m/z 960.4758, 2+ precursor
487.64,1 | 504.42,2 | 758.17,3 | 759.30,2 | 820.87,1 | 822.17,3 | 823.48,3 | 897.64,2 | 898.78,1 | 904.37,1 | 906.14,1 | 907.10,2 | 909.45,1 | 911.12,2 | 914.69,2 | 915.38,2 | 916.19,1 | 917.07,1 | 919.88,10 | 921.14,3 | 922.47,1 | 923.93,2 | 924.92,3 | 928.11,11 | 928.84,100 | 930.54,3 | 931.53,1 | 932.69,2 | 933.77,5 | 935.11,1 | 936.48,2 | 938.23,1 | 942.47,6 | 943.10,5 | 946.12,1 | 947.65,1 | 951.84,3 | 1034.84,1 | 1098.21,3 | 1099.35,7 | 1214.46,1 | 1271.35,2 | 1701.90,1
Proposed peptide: (+229.16)-M(+15.99)SSVGDYNTSEQK(+229.16) (90%)
Modifications: a TMT 6/10/11-plex tag on the N-terminus, oxidation on M1 and a TMT 6/10/11-plex tag on K13
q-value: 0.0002
Protein's organism: Homo sapiens
Measured neutral mass: 1918.937 Da
Peaks accounted for: 822.17 is b6+, 1098.21 is y7+, 1099.35 is b8+

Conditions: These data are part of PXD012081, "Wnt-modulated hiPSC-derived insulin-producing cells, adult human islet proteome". Material from Homo sapiens was analysed. Sample conditions: run type: fraction series; material: hiPSC-derived pancreatic endocrine cells and adult pancreatic islets (mixed in TMT pool); extract: basic pH reversed-phase peptide fraction. Enzymatic digestion was performed using trypsin. Instrument and fragmentation method: Orbitrap Fusion, CID. Fragments were measured at unit resolution, so match them within 0.5 m/z.